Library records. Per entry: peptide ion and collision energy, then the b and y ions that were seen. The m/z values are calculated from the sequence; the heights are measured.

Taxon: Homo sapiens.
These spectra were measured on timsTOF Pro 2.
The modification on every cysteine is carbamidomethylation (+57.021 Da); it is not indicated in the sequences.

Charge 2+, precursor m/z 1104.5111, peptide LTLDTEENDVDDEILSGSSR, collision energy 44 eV
215.139,872[b2] 349.183,926[y3] 406.204,418[y4] 443.250,708[b4] 493.237,999[y5] 544.298,636[b5] 606.321,490[y6] 673.340,690[b6]
719.405,254[y7] 802.383,672[b7] 848.447,200[y8] 963.474,818[y9] 1078.501,182[y10] 1130.521,708[b10] 1245.548,490[b11] 1535.682,218[y14]

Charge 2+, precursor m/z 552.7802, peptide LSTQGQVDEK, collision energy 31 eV
276.155,452[y2] 391.182,999[y3] 430.230,261[b4] 490.251,339[y4] 615.310,182[b6] 618.309,382[y5] 675.331,573[y6] 803.389,478[y7]
904.437,452[y8] 991.469,191[y9]

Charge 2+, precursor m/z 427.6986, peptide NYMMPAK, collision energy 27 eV
218.150,280[y2] 278.114,244[b2] 315.203,999[y3] 409.154,202[b3] 446.243,791[y4] 577.284,898[y5] 740.347,250[y6]

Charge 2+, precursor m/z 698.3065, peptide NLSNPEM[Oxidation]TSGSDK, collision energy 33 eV
228.134,901[b2] 315.166,999[b3] 406.193,426[y4] 429.209,459[b4] 493.225,360[y5] 594.273,328[y6] 655.305,753[b6] 741.308,360[y7]
802.340,164[b7] 870.351,737[y8] 903.388,164[b8] 967.404,410[y9] 1081.447,459[y10] 1168.479,344[y11]

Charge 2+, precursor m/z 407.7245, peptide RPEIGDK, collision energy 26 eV
262.140,794[y2] 319.161,315[y3] 383.204,342[b3] 432.245,999[y4] 496.288,698[b4] 553.309,848[b5] 668.336,150[b6]

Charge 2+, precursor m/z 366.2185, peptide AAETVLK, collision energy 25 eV
260.197,641[y2] 359.265,999[y3] 460.313,811[y4] 585.324,961[b6] 589.356,189[y5] 660.393,584[y6]

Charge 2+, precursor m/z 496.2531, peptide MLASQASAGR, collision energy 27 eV
232.140,428[y2] 245.132,262[b2] 303.178,257[y3] 316.169,509[b3] 390.210,385[y4] 403.201,309[b4] 461.247,676[y5] 589.305,414[y6]
676.337,999[y7] 747.374,947[y8] 860.458,114[y9]

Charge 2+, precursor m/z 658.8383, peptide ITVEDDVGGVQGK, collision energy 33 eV
215.139,942[b2] 314.207,415[b3] 332.193,886[y3] 431.261,698[y4] 443.250,659[b4] 488.283,547[y5] 545.304,207[y6] 644.373,207[y7]
759.400,396[y8] 874.427,999[y9] 1003.469,735[y10] 1102.537,867[y11] 1113.542,603[b11]

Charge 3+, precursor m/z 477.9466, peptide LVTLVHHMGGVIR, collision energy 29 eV
385.211,699[y7^2] 444.293,466[y4] 453.740,776[y8^2] 466.263,97[b8^2] 501.314,281[y5] 503.274,310[y9^2] 559.816,427[y10^2] 610.340,601[y11^2]
632.355,999[y6] 659.874,398[y12^2] 769.414,718[y7] 800.478,107[b7] 906.473,349[y8] 1005.541,204[y9]

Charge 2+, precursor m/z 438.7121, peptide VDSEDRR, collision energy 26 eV
331.220,661[y2] 446.247,154[y3] 546.204,169[b5] 662.322,999[y5] 702.305,400[b6] 777.349,338[y6]